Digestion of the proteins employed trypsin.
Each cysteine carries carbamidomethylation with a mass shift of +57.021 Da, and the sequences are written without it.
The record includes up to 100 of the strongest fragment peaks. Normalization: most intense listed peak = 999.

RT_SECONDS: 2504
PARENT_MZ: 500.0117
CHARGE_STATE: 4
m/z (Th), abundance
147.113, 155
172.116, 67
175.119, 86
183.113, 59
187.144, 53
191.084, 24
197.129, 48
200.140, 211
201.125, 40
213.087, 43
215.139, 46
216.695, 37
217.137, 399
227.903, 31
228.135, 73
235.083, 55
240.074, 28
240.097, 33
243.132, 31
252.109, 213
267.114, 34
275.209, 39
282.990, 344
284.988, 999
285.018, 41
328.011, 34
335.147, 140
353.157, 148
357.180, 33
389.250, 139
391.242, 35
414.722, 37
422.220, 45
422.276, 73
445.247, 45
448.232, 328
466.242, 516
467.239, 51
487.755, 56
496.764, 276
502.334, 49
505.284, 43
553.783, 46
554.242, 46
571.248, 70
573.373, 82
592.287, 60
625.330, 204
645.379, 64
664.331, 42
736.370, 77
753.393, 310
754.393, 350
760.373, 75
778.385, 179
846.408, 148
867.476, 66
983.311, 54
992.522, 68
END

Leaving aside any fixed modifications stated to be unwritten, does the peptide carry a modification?
No reportable modification.

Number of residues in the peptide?
Residue count: 17.

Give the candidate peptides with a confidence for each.
NHTLPTNINPSDRDFKK (confidence 99%)

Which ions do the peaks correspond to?
m/z 147.113: y1
m/z 235.083: b2-NH3
m/z 252.109: b2
m/z 275.209: y2
m/z 335.147: b3-H2O
m/z 353.157: b3
m/z 422.276: y3
m/z 448.232: y7²⁺
m/z 466.242: b4
m/z 487.755: y8-H2O²⁺
m/z 496.764: y8²⁺
m/z 553.783: y9²⁺
m/z 571.248: internal PSDRD
m/z 760.373: b7-H2O
m/z 778.385: b7
m/z 992.522: y8

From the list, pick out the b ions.
b2, b3, b4 and b7.

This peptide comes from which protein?
Multifunctional fusion protein (trpC, A0A2A6XH40, Helicobacter pylori), residues 22 to 38.